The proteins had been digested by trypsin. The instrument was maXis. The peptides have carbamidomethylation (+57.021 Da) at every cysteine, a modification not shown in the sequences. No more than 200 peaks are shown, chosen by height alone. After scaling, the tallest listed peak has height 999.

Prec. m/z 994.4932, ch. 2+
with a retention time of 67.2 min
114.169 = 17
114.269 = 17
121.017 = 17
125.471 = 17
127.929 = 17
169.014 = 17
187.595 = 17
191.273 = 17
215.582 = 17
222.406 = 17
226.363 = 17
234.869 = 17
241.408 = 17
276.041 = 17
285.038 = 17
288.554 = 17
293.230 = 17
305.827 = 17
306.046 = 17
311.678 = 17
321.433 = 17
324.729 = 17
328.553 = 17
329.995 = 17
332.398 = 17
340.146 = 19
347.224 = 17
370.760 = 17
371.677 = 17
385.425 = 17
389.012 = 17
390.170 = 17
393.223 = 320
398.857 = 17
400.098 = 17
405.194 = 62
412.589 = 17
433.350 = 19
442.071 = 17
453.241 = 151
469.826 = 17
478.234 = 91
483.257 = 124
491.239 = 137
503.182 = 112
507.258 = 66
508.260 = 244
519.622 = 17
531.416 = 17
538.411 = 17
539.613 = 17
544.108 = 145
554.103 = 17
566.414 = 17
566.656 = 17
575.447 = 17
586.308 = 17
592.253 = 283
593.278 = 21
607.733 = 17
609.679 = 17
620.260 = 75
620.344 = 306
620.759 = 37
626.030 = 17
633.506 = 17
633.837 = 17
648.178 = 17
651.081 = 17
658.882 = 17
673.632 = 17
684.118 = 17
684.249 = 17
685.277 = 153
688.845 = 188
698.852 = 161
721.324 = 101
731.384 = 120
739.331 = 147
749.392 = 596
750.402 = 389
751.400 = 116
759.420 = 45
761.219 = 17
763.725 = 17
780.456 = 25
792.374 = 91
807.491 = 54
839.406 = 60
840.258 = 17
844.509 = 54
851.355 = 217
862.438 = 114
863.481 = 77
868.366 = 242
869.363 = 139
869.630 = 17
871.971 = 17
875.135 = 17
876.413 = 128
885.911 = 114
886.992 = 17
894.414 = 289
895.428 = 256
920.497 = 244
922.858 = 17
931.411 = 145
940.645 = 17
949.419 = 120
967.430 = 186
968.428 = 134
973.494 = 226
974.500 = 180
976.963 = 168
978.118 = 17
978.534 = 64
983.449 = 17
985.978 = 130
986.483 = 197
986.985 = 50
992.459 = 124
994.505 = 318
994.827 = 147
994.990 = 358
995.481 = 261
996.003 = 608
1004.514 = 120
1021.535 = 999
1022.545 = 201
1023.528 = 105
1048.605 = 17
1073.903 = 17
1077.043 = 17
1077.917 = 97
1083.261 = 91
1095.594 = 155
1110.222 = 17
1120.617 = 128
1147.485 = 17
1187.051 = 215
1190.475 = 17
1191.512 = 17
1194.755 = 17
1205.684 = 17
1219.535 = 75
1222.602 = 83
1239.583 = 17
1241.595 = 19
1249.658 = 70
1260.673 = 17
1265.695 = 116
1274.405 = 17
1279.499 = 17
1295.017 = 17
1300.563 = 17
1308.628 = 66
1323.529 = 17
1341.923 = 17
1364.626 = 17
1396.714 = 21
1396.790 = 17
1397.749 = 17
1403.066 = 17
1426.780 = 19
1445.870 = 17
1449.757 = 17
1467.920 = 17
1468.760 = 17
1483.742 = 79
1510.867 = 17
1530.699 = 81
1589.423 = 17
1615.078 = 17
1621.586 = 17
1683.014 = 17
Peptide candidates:
#1 SLFEDFEVTK[Carbamyl]EINAFR (prob. 0.90)
Modified residues: carbamylation on K10
Formula: C90H134N22O29
Monoisotopic mass: 1986.9687 Da
Error: +1.6 ppm
Share of listed intensity explained: 42%
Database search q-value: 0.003
Observed mass: 1986.972 Da
Residues the ladder does not order: S1-L2, F3-D5, A14-R16
Labelled peaks: 393.223 is y3 | 507.258 is y4 | 592.253 is b5 | 620.344 is y5 | 698.852 is y11++ | 721.324 is b6-H2O | 731.384 is y6-H2O | 739.331 is b6 | 749.392 is y6 | 750.402 is y6 iso1 | 751.400 is y6 iso2 | 868.366 is b7 | 869.363 is b7 iso1 | 885.911 is y14-NH3++ | 894.414 is y14++ | 920.497 is y7 | 949.419 is b8-H2O | 967.430 is b8 | 968.428 is b8 iso1 | 985.978 is precursor-NH3++ | 986.483 is precursor-NH3++ iso1 | 986.985 is precursor-NH3++ iso2 | 1004.514 is y8-NH3 | 1021.535 is y8 | 1022.545 is y8 iso1 | 1120.617 is y9 | 1239.583 is b10 | 1249.658 is y10 | 1396.714 is y11